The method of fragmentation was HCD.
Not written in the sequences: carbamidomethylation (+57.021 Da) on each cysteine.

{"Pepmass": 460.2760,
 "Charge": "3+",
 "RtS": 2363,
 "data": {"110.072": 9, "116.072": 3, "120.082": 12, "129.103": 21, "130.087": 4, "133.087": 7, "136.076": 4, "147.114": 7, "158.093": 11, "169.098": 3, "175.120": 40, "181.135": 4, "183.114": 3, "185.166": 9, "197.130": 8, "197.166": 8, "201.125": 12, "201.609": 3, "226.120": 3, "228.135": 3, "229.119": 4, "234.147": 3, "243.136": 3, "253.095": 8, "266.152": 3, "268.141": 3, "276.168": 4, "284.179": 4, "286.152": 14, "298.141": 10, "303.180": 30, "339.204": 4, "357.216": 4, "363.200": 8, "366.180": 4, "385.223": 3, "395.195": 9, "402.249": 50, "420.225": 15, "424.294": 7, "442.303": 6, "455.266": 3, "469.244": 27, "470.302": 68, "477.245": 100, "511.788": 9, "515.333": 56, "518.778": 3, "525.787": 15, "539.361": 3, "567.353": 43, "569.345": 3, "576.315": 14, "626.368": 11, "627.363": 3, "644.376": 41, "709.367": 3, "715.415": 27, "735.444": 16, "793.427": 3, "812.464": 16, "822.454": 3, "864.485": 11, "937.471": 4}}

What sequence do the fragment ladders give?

Precursor m/z 460.2760, charge 3+, neutral mass 1377.806 Da.

Reading the y ions from the C-terminus, with water plus a proton (19.018) as the start:
y1 175.120: +156.102 = R
y2 303.180: +128.060 = Q
y3 402.249: +99.069 = V
y4 515.333: +113.084 = L/I
y5 644.376: +129.043 = E
y6 715.415: +71.039 = A
y7 812.464: +97.049 = P
MH+ - last y ion: 566.35 = an unread stretch

For the b series, read from the N-terminus and start from a proton (1.007):
b(n) 357.216: +356.209 = an unread stretch
b(n) 470.302: +113.086 = L/I
b(n) 567.353: +97.051 = P
b(n) 735.444: +168.091 = a gap that fits A + P (order open)
b(n) 864.485: +129.041 = E

That gives [gap 356.209]LPPAELVQR; these steps do not settle the rest. L stands for leucine or isoleucine, which have the same mass.

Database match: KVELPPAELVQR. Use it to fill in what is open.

Gap 356.209 -> KVE (356.206)
The whole peptide comes to 1377.798 Da, against 1377.806 measured.

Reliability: 0.99
Explained peaks:
158.093 y(1)-NH3
169.098 PA internal
175.120 y(1)
201.125 VE-CO internal
228.135 VQ internal
229.119 VE internal
243.136 EL internal
266.152 PPA internal
284.179 b(5)^2
286.152 y(2)-NH3
298.141 PAE internal
303.180 y(2)
339.204 b(3)-H2O
357.216 b(3)
385.223 y(3)-NH3
395.195 PPAE internal
402.249 y(3)
442.303 a(4)
455.266 y(8)^2
470.302 b(4)
515.333 y(4)
539.361 a(5)
567.353 b(5)
626.368 y(5)-H2O
644.376 y(5)
715.415 y(6)
735.444 b(7)
812.464 y(7)
864.485 b(8)